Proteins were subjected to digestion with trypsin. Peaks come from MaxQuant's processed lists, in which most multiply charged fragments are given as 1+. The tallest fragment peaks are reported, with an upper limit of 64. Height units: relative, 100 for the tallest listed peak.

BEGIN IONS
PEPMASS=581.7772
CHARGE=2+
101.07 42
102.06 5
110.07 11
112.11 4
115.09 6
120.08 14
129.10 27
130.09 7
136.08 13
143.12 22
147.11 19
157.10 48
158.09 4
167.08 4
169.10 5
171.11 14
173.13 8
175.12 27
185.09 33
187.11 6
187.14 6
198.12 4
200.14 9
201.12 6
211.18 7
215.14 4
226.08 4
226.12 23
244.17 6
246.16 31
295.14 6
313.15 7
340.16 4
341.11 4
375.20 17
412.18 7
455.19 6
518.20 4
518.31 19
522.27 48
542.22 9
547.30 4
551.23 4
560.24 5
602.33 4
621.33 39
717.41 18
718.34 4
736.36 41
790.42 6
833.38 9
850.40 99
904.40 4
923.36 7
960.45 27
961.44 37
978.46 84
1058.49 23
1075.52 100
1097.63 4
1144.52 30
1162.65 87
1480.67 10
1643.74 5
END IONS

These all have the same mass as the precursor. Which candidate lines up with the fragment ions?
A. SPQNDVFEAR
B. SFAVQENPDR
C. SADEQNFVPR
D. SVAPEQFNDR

Answer: A
Looking at matched b and y ions, we get 12 for A, 2 for B, 3 for C and 4 for D.

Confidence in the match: very high, 99%
Fragment ions: [(1075.52, "y9"), (850.40, "y7"), (978.46, "y8"), (522.27, "y4"), (157.10, "a2"), (101.07, "immonium Q"), (736.36, "y6"), (621.33, "y5"), (961.44, "y8-NH3"), (185.09, "b2"), (246.16, "y2"), (175.12, "y1"), (960.45, "y8-H2O"), (1058.49, "y9-NH3"), (226.12, "internal-PQ"), (375.20, "y3"), (120.08, "immonium F"), (542.22, "b5"), (833.38, "y7-NH3"), (313.15, "b3"), (295.14, "b3-H2O"), (455.19, "internal-PQND"), (102.06, "immonium E"), (167.08, "b2-H2O"), (340.16, "internal-PQN"), (198.12, "internal-PQ-CO"), (158.09, "y1-NH3")]